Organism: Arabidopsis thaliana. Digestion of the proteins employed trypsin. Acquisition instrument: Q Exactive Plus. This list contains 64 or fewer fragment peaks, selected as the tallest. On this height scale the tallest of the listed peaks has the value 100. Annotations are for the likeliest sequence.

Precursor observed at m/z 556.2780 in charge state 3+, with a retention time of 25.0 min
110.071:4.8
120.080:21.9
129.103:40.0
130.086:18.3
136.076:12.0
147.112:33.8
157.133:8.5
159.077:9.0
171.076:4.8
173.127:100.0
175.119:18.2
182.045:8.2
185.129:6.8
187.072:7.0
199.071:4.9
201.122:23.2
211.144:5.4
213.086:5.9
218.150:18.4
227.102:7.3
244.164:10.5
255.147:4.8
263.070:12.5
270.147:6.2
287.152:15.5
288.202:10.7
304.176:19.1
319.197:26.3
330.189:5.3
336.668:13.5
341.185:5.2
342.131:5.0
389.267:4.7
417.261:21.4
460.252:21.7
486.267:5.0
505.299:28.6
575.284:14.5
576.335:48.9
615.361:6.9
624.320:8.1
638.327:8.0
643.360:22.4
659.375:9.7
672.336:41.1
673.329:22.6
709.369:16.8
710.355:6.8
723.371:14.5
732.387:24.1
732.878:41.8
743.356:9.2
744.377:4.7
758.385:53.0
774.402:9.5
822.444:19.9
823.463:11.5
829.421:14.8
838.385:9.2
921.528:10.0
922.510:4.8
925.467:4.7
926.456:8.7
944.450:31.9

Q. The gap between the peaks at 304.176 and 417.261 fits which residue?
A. The spacing of 113.085 matches leucine or isoleucine (L/I), whose residue mass is 113.084.

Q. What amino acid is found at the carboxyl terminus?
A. K, lysine.

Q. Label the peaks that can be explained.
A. 758.385 b6; 576.335 y6; 129.103 y1-H2O; 147.112 y1; 944.450 b8; 505.299 y5; 319.197 y3; 201.122 y2-NH3; 643.360 b5; 120.080 immonium F; 417.261 b3; 304.176 b2; 218.150 y2; 130.086 y1-NH3; 287.152 b2-NH3; 829.421 b7; 723.371 y7; 263.070 internal-DM(ox); 659.375 y7-CH4SO; 774.402 y8-CH4SO; 159.077 internal-AS; 227.102 internal-PE; 187.072 internal-DA; 615.361 a5; 211.144 internal-LP; 342.131 internal-PED; 389.267 a3

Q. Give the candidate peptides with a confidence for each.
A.
#1 FRLPEDADM(ox)ASVTAK 99%

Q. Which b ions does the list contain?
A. b2, b3, b5, b6, b7 and b8.

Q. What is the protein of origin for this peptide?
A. 17.4 kDa class III heat shock protein (HSP17.4B, Q9SYG1), residues 113 to 127; it is shared, with other genes numbering 3.